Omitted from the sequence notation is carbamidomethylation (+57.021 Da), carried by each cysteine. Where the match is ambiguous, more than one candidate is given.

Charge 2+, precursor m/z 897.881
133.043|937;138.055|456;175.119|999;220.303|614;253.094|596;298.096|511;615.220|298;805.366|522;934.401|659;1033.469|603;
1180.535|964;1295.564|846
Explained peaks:
y1 175.119
y7 805.366
y8 934.401
y9 1033.469
y10 1180.535
y11 1295.564
b5 615.220
internal-HD 253.094
internal-CH 298.096
C(cam) immonium 133.043
Peptide call: TTCHDFVECQSSPAR (90%)
Modified residues: only the fixed ones; Chemical formula: C72H111N23O27S2; Theoretical neutral mass: 1793.7461 Da; Bonds covered: 6 of 14; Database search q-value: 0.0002; Source protein: Fibulin-2 (FBLN2, F6YCN2); Position in protein: 1117-1131; Species: Equus caballus; Observed mass: 1793.747 Da; Order taken from the database: T1-H4, C9-A14

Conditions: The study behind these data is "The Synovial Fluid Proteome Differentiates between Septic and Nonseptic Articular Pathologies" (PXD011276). Taxonomy: Equus caballus. Protein cleavage by trypsin. Acquisition instrument: Q Exactive.